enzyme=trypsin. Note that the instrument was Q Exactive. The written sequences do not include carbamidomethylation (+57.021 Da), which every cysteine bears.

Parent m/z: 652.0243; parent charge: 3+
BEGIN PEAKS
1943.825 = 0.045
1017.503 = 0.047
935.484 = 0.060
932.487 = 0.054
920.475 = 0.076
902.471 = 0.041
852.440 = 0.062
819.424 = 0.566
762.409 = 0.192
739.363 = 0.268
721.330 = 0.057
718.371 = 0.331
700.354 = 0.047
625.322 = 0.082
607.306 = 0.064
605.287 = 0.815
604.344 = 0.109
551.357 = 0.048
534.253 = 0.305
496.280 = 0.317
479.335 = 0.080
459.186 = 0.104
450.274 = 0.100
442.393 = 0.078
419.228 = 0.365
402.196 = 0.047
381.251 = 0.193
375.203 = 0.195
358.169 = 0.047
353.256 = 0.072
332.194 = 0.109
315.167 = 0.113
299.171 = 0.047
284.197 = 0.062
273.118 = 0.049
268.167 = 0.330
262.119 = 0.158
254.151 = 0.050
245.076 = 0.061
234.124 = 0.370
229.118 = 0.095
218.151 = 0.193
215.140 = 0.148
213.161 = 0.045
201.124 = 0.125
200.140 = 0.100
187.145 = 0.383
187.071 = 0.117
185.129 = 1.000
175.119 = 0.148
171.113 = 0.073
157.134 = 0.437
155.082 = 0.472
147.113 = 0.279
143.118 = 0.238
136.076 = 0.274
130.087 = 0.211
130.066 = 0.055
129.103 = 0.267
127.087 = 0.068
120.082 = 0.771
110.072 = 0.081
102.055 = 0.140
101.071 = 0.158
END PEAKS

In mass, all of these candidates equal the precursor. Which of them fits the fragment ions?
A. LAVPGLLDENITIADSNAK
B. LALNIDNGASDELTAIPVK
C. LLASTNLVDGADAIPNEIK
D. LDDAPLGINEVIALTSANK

(A)
Ion matches (b and y): 12 for A, 2 for B, 1 for C and 5 for D.

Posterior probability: 99%
Peak labels: 147.113 = y(1); 218.151 = y(2); 332.194 = y(3); 419.228 = y(4); 534.253 = y(5); 605.287 = y(6); 718.371 = y(7); 819.424 = y(8); 185.129 = b(2); 284.197 = b(3); 381.251 = b(4); 551.357 = b(6); 129.103 = y(1)-H2O; 130.087 = y(1)-NH3; 200.140 = y(2)-H2O; 201.124 = y(2)-NH3; 315.167 = y(3)-NH3; 402.196 = y(4)-NH3; 157.134 = a(2); 353.256 = a(4); 127.087 = PG-CO internal; 143.118 = AV-CO internal; 155.082 = PG internal; 171.113 = AV internal; 187.071 = AD internal; 187.145 = IT-CO internal; 215.140 = IT internal; 229.118 = LD internal; 245.076 = DE internal; 254.151 = VPG internal; 268.167 = AVP internal; 273.118 = SNA internal; 496.280 = PGLLD internal; 625.322 = PGLLDE internal; 102.055 = Imm-E